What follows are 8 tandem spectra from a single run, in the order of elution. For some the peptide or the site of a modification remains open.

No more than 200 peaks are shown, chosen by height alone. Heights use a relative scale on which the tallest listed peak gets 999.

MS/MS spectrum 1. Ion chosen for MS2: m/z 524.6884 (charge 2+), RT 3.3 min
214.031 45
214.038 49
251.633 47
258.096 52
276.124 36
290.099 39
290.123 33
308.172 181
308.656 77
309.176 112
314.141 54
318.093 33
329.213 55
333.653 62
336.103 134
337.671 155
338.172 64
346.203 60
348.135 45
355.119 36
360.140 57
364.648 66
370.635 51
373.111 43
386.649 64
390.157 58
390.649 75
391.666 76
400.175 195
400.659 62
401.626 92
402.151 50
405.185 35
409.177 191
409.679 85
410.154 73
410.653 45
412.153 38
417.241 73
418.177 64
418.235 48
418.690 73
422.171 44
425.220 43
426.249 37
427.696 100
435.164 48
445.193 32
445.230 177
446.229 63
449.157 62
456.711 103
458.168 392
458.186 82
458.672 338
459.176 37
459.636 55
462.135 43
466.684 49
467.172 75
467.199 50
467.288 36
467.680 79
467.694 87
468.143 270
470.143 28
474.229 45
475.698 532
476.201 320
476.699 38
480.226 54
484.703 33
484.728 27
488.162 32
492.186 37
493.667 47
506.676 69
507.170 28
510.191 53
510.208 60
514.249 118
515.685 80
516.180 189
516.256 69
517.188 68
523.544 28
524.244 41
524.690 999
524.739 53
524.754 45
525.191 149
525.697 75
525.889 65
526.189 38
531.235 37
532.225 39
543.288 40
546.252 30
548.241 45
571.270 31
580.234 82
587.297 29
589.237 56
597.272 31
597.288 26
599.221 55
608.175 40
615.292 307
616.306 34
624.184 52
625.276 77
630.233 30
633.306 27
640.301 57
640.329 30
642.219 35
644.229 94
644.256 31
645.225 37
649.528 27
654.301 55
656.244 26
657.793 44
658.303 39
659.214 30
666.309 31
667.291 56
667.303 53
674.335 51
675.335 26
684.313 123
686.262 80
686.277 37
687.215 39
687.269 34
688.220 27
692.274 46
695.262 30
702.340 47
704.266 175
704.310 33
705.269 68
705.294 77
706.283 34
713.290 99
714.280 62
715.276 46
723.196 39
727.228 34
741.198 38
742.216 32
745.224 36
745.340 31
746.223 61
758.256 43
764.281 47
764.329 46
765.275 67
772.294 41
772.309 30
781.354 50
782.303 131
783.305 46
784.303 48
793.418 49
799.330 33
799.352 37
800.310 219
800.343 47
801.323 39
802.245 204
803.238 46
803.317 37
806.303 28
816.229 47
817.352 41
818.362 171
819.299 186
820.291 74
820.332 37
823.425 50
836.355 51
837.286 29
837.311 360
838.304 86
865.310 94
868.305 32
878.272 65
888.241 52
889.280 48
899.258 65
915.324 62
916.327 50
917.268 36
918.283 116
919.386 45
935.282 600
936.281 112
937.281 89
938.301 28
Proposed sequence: IGHHS(ph)TSDD
P(correct): 0.90
Peaks accounted for: precursor²⁺ = 524.690, y8 = 935.282, precursor-H3PO4²⁺ = 475.698, b8²⁺ = 458.168, y8-H3PO4 = 837.311, b8²⁺+i = 458.672, precursor-H3PO4²⁺+i = 476.201, b6-H3PO4 = 615.292, y8²⁺ = 468.143, b7 = 800.310, b8-H3PO4²⁺ = 409.177, precursor-NH3²⁺ = 516.180, b3 = 308.172, b4 = 445.230, precursor²⁺+i = 525.191, y3 = 336.103, b7-H2O = 782.303, b5-H3PO4 = 514.249, y8+i = 936.281, b6 = 713.290, y8+2i = 937.281, b8-H3PO4²⁺+i = 409.679, precursor-H2O²⁺ = 515.685, y7-H3PO4²⁺ = 390.649, precursor²⁺+2i = 525.697, y7 = 878.272, b4+i = 446.229, b7²⁺ = 400.659, b8 = 915.324, b8+i = 916.327, b7-H3PO4 = 702.340, b7-H2O+i = 783.305, b6-H2O²⁺ = 348.135, b8-H3PO4 = 817.352, y6-H2O = 723.196, precursor-H3PO4²⁺+2i = 476.699, y6 = 741.198, b8²⁺+2i = 459.176, y8-H2O = 917.268, y3-H2O = 318.093, b6-H2O = 695.262, a7 = 772.309

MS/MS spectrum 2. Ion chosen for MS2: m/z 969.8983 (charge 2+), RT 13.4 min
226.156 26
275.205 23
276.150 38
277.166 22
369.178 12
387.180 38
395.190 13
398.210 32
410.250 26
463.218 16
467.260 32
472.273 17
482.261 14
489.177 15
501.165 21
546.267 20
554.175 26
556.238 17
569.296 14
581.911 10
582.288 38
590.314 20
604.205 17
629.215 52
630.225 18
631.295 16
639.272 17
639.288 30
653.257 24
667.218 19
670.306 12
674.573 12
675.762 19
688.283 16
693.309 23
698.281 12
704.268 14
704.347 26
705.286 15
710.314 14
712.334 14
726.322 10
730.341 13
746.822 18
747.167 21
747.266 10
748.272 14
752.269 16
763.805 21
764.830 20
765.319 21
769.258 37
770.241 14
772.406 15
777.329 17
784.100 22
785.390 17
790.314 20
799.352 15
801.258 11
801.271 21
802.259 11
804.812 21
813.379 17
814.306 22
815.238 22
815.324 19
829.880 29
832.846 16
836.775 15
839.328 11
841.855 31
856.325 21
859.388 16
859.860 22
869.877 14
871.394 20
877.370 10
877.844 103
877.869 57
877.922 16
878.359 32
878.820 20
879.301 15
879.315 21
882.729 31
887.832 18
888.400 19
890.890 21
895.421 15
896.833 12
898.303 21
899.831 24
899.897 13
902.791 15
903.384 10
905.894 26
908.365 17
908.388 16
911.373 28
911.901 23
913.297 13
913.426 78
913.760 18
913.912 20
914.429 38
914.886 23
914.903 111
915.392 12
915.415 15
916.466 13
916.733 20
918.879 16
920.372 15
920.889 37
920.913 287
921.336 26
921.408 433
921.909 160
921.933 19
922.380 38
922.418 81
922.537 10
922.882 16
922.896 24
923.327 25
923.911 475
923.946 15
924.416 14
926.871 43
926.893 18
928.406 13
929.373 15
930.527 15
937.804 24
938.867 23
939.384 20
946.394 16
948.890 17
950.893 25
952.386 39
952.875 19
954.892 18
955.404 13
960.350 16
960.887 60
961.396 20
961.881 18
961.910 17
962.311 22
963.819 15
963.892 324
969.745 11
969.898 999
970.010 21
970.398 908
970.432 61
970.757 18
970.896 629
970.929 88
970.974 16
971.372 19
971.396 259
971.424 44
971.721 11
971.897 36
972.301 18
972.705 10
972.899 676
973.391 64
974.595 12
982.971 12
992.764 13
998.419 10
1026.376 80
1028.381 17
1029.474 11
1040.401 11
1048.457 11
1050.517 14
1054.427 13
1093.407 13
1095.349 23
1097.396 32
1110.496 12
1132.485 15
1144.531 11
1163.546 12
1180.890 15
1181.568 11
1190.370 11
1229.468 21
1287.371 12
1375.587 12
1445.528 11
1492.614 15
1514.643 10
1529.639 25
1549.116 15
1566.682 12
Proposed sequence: unassigned

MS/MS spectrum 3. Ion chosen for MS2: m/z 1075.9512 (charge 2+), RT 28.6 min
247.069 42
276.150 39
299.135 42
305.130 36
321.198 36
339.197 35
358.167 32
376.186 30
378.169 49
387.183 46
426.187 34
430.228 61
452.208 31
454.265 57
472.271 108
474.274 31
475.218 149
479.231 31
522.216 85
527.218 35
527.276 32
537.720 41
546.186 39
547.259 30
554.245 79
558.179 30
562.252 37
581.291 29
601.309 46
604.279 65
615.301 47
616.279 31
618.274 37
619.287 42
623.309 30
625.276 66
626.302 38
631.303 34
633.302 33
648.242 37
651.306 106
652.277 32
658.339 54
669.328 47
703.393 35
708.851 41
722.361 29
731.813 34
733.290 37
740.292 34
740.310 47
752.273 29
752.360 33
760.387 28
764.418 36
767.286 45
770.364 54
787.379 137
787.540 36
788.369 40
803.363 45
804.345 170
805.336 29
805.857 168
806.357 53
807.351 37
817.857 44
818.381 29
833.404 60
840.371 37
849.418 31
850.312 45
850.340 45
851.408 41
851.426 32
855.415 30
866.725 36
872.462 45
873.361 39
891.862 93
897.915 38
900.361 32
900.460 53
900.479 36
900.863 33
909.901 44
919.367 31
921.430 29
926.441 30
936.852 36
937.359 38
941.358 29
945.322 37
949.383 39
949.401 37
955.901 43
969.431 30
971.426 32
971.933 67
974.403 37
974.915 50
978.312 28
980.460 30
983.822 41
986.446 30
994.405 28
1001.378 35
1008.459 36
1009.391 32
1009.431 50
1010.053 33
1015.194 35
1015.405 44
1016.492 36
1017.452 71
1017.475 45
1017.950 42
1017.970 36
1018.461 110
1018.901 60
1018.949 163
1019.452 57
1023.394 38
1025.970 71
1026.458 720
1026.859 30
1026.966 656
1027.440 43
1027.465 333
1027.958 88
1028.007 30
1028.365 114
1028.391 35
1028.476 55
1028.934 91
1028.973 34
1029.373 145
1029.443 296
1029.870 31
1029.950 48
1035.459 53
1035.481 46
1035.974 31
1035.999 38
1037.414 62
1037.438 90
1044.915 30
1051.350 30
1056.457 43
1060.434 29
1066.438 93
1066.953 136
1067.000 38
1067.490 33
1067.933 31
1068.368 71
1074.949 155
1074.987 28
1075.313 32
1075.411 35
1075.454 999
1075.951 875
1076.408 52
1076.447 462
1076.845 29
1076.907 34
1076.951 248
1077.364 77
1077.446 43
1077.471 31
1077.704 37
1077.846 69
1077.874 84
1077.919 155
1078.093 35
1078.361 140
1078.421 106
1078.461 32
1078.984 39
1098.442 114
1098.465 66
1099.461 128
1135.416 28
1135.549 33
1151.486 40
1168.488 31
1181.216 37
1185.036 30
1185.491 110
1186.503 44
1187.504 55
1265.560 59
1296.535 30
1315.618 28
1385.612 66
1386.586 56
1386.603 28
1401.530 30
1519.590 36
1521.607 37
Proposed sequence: LKTEEGEIDYS(ph)AEEGENR picked at isotope +2
P(correct): 0.80
Other contenders: LKTEEGEIDY(ph)SAEEGENR picked at isotope +2 (confidence 0.05)
Peaks accounted for under the best match: y7 = 804.345, precursor²⁺ = 1074.949, y4 = 475.218, b7 = 787.379, b4 = 472.271, precursor-NH3²⁺ = 1066.438, precursor-H3PO4²⁺ = 1025.970, y5 = 604.279, b4-H2O = 454.265, b7-NH3 = 770.364, b6 = 658.339, b8 = 900.460, b5 = 601.309, a8 = 872.462, y8-H3PO4 = 873.361, y17-H2O²⁺ = 1009.391, y17-H3PO4²⁺ = 969.431

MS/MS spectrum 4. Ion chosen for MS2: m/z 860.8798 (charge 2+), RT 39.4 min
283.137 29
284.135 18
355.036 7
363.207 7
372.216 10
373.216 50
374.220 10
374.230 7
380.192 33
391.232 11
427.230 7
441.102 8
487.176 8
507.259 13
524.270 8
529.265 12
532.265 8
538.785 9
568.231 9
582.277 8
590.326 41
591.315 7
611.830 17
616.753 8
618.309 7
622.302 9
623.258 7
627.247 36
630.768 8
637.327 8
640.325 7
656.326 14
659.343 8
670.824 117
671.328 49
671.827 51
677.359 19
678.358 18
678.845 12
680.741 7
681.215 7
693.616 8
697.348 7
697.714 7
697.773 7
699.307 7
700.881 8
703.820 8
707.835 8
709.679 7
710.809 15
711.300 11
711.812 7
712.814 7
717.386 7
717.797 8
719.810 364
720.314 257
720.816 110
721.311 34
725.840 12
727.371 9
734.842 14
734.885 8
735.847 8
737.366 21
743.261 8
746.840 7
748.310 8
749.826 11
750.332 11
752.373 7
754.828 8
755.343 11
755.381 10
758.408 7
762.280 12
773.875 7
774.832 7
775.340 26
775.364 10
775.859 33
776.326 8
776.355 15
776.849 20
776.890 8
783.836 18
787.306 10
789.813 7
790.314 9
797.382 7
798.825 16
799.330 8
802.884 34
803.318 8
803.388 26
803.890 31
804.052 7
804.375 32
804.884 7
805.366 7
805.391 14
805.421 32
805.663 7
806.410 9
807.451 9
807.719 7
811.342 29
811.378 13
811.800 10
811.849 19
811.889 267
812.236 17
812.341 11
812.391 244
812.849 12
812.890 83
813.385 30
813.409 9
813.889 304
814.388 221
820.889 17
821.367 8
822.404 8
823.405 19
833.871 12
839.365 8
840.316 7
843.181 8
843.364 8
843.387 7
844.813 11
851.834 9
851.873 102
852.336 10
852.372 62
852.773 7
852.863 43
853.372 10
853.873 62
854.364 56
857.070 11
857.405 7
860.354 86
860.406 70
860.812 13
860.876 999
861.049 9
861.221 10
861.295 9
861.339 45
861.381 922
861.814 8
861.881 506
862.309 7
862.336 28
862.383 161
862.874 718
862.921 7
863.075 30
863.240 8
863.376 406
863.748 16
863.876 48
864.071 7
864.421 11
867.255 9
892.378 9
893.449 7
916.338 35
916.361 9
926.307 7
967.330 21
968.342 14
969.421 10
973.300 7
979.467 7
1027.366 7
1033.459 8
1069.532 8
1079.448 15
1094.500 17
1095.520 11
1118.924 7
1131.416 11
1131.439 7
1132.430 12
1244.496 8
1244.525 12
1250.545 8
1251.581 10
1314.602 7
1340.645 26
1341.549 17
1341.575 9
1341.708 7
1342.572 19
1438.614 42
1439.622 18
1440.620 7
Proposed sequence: PGQPPLSQSSDSS(ph)PTR
P(correct): 0.75
Other contenders: PGQPPLSQSSDS(ph)SPTR (confidence 0.25)
Peaks accounted for under the best match: precursor²⁺ = 860.876, y13²⁺ = 719.810, precursor-H3PO4²⁺ = 811.889, y13²⁺+i = 720.314, precursor-H3PO4²⁺+i = 812.391, y13-H3PO4²⁺ = 670.824, y13²⁺+2i = 720.816, precursor-H2O²⁺ = 851.873, precursor-H3PO4²⁺+2i = 812.890, precursor-H2O²⁺+i = 852.372, y13-H3PO4²⁺+2i = 671.827, y3 = 373.216, y13-H3PO4²⁺+i = 671.328, y13 = 1438.614, b6 = 590.326, y5 = 627.247, y8 = 916.338, y13²⁺+3i = 721.311, b4 = 380.192, b8 = 805.421, precursor-H3PO4²⁺+3i = 813.385, b3 = 283.137, y13-H3PO4 = 1340.645, y14-NH3²⁺ = 775.340, b7 = 677.359, y13+i = 1439.622, y14²⁺ = 783.836, b11 = 1094.500, y13-H2O²⁺ = 710.809, y14-H3PO4²⁺ = 734.842, y5-H3PO4 = 529.265, y11 = 1244.525, y13-NH3²⁺ = 711.300, y10 = 1131.416, y3+i = 374.220, y12 = 1341.575, y12-H3PO4²⁺ = 622.302, b7-H2O = 659.343, b13-H3PO4 = 1250.545, y10-H3PO4 = 1033.459, y13+2i = 1440.620, b10 = 979.467, y14-H2O²⁺ = 774.832, y9-NH3 = 1027.366

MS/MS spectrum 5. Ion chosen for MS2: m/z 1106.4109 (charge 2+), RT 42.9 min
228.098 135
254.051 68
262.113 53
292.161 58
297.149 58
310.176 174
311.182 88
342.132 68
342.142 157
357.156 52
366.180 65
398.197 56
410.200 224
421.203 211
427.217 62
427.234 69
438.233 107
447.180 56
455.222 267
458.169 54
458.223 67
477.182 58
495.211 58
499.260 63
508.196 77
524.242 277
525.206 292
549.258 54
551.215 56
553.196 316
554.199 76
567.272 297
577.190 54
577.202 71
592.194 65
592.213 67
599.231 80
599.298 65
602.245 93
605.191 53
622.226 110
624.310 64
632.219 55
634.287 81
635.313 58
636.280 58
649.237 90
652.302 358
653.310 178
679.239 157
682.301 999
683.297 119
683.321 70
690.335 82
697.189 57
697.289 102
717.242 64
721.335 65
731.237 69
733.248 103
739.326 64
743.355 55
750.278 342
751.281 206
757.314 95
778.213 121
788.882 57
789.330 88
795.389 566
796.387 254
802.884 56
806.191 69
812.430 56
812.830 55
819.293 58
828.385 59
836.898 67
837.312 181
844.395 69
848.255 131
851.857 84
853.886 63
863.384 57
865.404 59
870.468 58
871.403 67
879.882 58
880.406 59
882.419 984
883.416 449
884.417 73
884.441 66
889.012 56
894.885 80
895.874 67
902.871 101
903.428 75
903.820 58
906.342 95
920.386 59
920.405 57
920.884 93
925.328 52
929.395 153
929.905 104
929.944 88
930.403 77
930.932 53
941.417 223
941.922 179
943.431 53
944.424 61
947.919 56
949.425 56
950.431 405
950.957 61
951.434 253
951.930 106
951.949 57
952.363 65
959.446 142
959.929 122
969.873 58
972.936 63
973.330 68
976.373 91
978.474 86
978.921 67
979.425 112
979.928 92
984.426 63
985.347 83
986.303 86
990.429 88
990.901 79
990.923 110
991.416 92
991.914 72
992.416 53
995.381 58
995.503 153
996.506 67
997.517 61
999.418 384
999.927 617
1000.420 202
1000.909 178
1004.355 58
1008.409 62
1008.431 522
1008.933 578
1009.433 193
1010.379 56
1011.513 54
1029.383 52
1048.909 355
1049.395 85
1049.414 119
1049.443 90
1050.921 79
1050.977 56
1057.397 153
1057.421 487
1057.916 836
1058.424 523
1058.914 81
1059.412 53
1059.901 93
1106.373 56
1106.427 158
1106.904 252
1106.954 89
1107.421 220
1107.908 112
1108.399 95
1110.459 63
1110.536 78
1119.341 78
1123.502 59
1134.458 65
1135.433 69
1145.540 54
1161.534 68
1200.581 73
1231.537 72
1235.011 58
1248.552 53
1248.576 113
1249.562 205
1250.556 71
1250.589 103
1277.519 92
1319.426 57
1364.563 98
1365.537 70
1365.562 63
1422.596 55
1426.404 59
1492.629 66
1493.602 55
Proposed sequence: T(ph)GSNIS(ph)GASS(ph)DISLDEQYK
P(correct): 0.55
Other contenders: TGS(ph)NIS(ph)GASS(ph)DISLDEQYK (confidence 0.35)
Peaks accounted for under the best match: y5 = 682.301, y7 = 882.419, precursor-H3PO4²⁺+i = 1057.916, y6 = 795.389, precursor-H3PO4²⁺+2i = 1058.424, precursor-H3PO4²⁺ = 1057.421, y7+i = 883.416, b8-H3PO4 = 750.278, b5 = 553.196, y4 = 567.272, a5 = 525.206, b5-H3PO4 = 455.222, y6+i = 796.387, y3-NH3 = 421.203, b8-H3PO4+i = 751.281, b9-H3PO4 = 837.312, y2 = 310.176, b7-H3PO4 = 679.239, b4-H3PO4 = 342.142, y8 = 995.503, b3-H3PO4 = 228.098, b8 = 848.255, b6-H3PO4 = 622.226, y3 = 438.233, y11 = 1364.563, y10 = 1277.519, y8-NH3 = 978.474, y16-H3PO4²⁺ = 894.885, b11-H3PO4 = 1119.341, y9 = 1110.536, b5+i = 554.199, y7+2i = 884.417, y8+i = 996.506, y13 = 1492.629, y11+i = 1365.562, y8+2i = 997.517, y7-NH3 = 865.404, y4-H2O = 549.258

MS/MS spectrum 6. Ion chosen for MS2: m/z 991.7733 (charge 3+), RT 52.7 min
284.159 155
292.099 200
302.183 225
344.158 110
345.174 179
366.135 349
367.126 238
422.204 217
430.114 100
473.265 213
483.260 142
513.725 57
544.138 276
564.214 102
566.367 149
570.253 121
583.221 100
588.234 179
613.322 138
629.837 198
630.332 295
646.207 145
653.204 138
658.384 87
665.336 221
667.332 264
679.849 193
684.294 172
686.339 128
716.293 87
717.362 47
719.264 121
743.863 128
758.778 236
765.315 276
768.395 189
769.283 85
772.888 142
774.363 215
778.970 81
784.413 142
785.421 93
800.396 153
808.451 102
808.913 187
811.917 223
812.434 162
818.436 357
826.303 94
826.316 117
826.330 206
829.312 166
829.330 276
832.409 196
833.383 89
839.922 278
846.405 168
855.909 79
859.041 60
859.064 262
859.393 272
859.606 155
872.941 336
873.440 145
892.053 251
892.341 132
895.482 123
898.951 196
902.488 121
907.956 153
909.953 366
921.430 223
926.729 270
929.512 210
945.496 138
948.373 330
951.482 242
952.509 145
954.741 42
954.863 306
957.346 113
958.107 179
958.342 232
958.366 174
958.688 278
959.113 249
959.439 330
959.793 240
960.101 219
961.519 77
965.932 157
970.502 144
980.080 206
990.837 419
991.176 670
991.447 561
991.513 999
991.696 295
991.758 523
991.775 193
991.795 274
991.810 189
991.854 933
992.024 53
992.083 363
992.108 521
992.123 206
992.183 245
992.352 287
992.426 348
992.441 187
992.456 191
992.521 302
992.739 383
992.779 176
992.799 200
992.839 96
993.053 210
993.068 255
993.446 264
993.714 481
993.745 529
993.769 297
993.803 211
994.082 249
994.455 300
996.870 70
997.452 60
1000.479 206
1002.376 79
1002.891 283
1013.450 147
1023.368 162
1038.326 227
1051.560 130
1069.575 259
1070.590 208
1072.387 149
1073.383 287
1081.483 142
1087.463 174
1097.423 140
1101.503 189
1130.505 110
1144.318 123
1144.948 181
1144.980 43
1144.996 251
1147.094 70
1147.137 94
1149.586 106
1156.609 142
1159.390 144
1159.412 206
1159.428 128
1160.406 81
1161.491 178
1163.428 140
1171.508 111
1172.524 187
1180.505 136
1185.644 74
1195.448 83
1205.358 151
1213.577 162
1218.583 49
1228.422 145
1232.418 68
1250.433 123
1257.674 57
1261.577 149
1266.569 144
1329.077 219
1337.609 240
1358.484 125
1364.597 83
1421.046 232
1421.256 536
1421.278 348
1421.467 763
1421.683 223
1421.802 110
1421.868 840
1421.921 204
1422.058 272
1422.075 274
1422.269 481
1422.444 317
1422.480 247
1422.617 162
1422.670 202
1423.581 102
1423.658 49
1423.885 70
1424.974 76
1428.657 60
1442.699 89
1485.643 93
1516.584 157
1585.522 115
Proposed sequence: TSIPTNAVSVVSSVDSAQASDMGGES(ph)PGSR
P(correct): 0.40
Peaks accounted for: precursor-H3PO4³⁺+i = 959.439, b7-H2O = 667.332, b11 = 1069.575, y23²⁺ = 1144.996, precursor-H3PO4³⁺ = 959.113, y15²⁺ = 758.778, y11 = 1159.412, precursor³⁺ = 991.775, y15 = 1516.584, b3-H2O = 284.159, y10 = 1072.387, b10-H2O = 952.509, b10 = 970.502, b8 = 784.413, b12 = 1156.609, y24²⁺ = 1180.505, b11-H2O = 1051.560, y13 = 1358.484, y9 = 957.346, y24-H2O²⁺ = 1171.508, y5 = 583.221, y8 = 826.303, b8+i = 785.421, y7 = 769.283, y11+i = 1160.406

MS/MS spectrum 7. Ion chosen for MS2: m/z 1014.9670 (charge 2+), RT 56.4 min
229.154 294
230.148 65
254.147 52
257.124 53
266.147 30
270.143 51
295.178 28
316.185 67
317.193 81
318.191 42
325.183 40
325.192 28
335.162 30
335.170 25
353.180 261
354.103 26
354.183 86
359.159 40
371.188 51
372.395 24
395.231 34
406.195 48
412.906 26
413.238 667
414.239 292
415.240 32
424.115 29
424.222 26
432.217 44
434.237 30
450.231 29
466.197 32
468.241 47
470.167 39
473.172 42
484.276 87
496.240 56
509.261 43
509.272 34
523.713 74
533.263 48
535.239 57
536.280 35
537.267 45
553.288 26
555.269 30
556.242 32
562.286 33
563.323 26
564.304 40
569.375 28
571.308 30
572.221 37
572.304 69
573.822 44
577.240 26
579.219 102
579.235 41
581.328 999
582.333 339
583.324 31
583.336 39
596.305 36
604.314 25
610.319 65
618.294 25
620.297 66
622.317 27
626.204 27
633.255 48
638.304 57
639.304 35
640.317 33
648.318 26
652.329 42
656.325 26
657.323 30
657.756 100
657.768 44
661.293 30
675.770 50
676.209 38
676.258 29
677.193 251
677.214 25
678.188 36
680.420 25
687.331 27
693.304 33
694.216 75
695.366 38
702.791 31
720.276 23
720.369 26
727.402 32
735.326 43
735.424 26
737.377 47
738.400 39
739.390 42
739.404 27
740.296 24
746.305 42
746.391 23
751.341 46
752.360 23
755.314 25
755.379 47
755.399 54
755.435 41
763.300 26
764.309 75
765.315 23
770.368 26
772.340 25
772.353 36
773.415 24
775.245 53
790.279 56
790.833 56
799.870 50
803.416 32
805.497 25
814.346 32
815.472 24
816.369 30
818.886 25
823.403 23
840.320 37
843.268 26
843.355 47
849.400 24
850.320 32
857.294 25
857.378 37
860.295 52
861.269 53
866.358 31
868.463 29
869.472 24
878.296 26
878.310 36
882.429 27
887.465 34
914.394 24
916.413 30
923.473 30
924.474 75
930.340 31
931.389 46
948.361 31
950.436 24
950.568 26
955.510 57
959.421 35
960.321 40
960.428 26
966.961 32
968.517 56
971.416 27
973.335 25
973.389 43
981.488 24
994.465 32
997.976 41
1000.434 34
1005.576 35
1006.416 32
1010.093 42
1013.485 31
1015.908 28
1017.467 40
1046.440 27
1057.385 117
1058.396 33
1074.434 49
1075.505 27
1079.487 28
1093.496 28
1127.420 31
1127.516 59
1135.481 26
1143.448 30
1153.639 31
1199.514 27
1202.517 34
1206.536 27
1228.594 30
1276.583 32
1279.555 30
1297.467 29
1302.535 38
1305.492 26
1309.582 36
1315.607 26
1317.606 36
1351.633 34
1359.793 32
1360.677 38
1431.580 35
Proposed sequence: QPS(ph)WDPSPVSSTVPAPSPL
P(correct): 0.99
Peaks accounted for: y6 = 581.328, y4 = 413.238, y6+i = 582.333, y2 = 229.154, y4+i = 414.239, int. PAPS = 353.180, b5-NH3 = 677.193, b9-NH3 = 1057.385, y5 = 484.276, int. PAPS+i = 354.183, b5 = 694.216, y3 = 316.185, y10 = 955.510, b7-NH3 = 861.269, b7-H2O = 860.295, b9 = 1074.434, int. PSPVS = 468.241, y6+2i = 583.336, b5-H2O = 676.209, b7 = 878.310, b13-NH3 = 1431.580, y4-H2O = 395.231, b6-H3PO4 = 693.304, b9-NH3+i = 1058.396, y4+2i = 415.240, int. PAP = 266.147, int. PVSSTV = 571.308, b10-H2O = 1143.448, y9 = 868.463, int. PAPSP = 450.231, y6-H2O = 563.323, b5-H2O+i = 677.214, y9+i = 869.472

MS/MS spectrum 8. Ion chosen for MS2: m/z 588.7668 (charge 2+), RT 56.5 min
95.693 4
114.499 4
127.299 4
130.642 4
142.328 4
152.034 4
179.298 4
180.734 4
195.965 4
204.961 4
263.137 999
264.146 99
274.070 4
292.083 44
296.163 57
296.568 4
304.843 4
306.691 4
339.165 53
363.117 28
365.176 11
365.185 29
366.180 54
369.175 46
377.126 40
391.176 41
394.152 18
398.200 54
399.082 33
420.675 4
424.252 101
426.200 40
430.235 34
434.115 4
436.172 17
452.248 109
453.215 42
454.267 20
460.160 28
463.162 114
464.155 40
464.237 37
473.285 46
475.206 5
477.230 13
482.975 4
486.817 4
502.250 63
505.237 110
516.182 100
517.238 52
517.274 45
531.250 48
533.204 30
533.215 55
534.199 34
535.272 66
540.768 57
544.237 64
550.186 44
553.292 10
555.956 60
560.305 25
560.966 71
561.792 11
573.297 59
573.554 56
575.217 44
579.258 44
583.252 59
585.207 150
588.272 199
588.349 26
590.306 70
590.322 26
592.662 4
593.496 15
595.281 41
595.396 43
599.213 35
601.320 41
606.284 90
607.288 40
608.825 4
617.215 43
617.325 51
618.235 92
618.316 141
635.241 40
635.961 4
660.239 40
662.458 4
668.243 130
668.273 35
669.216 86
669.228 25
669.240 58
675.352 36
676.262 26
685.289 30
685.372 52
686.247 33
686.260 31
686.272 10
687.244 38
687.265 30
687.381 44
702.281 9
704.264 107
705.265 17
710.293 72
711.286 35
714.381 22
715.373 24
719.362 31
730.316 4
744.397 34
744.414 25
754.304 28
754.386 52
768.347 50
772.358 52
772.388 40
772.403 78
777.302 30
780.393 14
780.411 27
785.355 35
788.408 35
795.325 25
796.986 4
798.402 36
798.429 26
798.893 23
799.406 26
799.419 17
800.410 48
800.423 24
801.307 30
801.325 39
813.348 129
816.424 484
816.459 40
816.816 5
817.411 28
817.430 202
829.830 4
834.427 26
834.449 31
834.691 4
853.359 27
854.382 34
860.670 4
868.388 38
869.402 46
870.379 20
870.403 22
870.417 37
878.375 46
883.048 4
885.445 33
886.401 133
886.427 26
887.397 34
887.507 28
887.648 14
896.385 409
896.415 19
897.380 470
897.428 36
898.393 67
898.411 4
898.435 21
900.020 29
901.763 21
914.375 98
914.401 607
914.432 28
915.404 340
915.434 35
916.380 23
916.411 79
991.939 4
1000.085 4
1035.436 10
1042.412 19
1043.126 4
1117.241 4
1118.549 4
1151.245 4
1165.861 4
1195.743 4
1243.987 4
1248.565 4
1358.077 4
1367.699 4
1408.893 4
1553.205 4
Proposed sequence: TPPS(ph)PGSPLPF
P(correct): 0.90
Other contenders: T(ph)PPSPGSPLPF (confidence 0.05)
Peaks accounted for under the best match: y2 = 263.137, b9 = 914.401, b9-H3PO4 = 816.424, b9-H2O = 896.385, b9+i = 915.404, b4 = 463.162, int. PGSPL = 452.248, b7 = 704.264, b7-H3PO4 = 606.284, b9+2i = 916.411, b3 = 296.163, int. PGSP = 339.165, y6 = 617.325, y4 = 473.285, b7-H3PO4+i = 607.288, b8 = 801.325, b6-H2O = 599.213, b7-H2O = 686.260, b4-H3PO4 = 365.185, y5 = 560.305, y7 = 714.381, b7+i = 705.265

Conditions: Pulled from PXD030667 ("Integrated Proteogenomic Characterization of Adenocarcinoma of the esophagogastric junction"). Source species: Homo sapiens. Protein digestion was performed with trypsin. Mass spectrometer used: autoflex.